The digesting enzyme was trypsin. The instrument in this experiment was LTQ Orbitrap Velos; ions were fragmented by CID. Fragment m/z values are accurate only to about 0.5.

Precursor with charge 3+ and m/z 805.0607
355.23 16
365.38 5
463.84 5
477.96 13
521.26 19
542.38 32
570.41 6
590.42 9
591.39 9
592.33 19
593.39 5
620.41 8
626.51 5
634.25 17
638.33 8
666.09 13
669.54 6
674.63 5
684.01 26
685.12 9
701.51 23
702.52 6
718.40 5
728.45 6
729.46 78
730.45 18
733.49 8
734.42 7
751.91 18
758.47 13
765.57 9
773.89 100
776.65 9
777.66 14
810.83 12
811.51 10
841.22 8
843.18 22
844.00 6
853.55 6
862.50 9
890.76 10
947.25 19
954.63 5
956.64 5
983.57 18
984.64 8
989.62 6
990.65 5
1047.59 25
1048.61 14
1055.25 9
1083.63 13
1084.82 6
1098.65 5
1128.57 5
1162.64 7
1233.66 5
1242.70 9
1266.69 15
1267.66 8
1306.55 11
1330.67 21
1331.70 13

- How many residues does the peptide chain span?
  The peptide has 19 residues.

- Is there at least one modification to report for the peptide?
  Yes. Modification entry: an iTRAQ 8-plex tag on the N-terminus and oxidation on M18.

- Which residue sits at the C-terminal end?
  R, that is, arginine.

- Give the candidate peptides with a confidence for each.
    (itraq8)-SEAHPQEPADGQEVLQAM(ox)R: 0.99

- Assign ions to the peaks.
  {"b4²⁺": 365.38, "b6²⁺": 477.96, "y4 or b2": 521.26, "b7²⁺": 542.38, "b3": 592.33, "b3 iso1": 593.39, "b9²⁺": 626.51, "y5": 634.25, "y12²⁺": 666.09, "b10²⁺": 684.01, "b4": 729.46, "y6": 733.49, "b12²⁺": 776.65, "b13²⁺": 841.22, "y15²⁺": 843.18, "y7": 862.50, "b14²⁺": 890.76, "y17²⁺ or b15²⁺": 947.25, "b6": 954.63, "y9": 1047.59, "y9 iso1": 1048.61, "b7": 1083.63, "b7 iso1": 1084.82, "y12": 1330.67, "y12 iso1": 1331.70}

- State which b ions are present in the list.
  b3, b4, b6, b7, b9, b10, b12, b13 and b14.

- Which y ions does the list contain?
  y5, y6, y7, y9, y12 and y15.